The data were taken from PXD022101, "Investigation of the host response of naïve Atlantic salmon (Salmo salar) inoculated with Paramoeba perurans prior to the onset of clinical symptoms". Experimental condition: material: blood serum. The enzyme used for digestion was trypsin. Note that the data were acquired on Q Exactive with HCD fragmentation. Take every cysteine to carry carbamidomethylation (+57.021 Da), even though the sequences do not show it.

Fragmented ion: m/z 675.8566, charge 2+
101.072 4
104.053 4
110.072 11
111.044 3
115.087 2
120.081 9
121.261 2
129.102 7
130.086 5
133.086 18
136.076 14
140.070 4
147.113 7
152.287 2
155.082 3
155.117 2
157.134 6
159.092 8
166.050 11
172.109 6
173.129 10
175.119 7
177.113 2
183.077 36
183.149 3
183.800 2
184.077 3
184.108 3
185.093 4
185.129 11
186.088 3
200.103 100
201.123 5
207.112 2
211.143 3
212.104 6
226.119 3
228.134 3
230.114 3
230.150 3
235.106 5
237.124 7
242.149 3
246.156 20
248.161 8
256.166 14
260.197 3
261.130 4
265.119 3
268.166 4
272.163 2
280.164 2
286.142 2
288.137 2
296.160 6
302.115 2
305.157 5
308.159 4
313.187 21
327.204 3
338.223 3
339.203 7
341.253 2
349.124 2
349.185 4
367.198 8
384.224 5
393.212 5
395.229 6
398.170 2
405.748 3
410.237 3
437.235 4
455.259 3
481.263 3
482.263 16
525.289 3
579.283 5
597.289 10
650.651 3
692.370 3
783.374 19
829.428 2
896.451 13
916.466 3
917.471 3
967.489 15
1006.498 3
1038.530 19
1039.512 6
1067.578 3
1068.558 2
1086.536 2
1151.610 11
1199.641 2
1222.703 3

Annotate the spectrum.
y1 = 147.113 | y2 = 248.161 | y3 = 395.229 | y4 = 482.263 | y5 = 597.289 | y6 = 783.374 | y7 = 896.451 | y8 = 967.489 | y9 = 1038.530 | y10 = 1151.610 | b2 = 200.103 | b3 = 313.187 | b4 = 384.224 | b5 = 455.259 | y1-H2O = 129.102 | y1-NH3 = 130.086 | y2-H2O = 230.150 | y5-H2O = 579.283 | b2-NH3 = 183.077 | b3-NH3 = 296.160 | b4-NH3 = 367.198 | b10-NH3 = 1086.536 | a2 = 172.109 | internal LA-CO = 157.134 | internal LA = 185.129 | internal SF-CO = 207.112 | internal SF = 235.106 | internal QL = 242.149 | internal LAA = 256.166 | internal WD = 302.115 | imm. Q = 101.072 | imm. F = 120.081 | imm. W = 159.092

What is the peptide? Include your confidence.
AQLAALWDSFTK
Match probability: 99%
Also possible: none in contention

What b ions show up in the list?
b2, b3, b4 and b5.

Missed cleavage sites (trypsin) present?
No missed cleavages.

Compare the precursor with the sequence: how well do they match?
Since the calculated m/z is 675.8563, the error works out to +0.5 ppm.

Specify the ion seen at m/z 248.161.
That peak, m/z 248.161, is y2: the last 2 residues (TK), charge 1+.